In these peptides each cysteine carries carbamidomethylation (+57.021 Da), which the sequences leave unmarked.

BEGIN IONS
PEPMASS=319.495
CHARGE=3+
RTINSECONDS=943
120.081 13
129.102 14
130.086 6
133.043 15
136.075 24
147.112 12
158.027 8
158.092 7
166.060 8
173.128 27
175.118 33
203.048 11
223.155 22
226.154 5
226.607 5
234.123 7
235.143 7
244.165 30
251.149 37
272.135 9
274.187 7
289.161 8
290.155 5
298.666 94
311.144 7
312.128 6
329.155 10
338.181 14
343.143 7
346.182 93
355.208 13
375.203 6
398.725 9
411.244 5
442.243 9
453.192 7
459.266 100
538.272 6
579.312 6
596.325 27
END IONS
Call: HSSWGQVR (high)
Calculated monoisotopic mass: 955.4624 Da; Explained intensity: 22%; Bonds covered: 4 of 7; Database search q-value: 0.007; From protein: Isoform 5 of Epithelial sodium channel subunit alpha (SCNN1A, P37088-5); Protein positions: 450-457; Organism: Homo sapiens; Measured neutral mass: 955.463 Da; Order not shown by the fragments: H1-S3, G5-Q6
Ions assigned:
y_4	459.27
y_1	175.12
y_4-17	442.24
y_1-17	158.09
y_2	274.19
b_3	312.13

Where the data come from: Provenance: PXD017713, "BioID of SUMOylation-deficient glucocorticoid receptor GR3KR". The sample is from Homo sapiens. Recorded for this sample: strain: Flp-In 293 T-REx; material: cells; genotype: BirA*-GR3KR SUMOylation-deficient glucocorticoid receptor (K277,293,703R), tetracycline-inducible; treatment: dexamethasone; time: 6 h; extract: Strep-Tactin biotin pull-down. The peptides result from digestion with trypsin. Precursors were fragmented using HCD; instrument: LTQ Orbitrap Elite.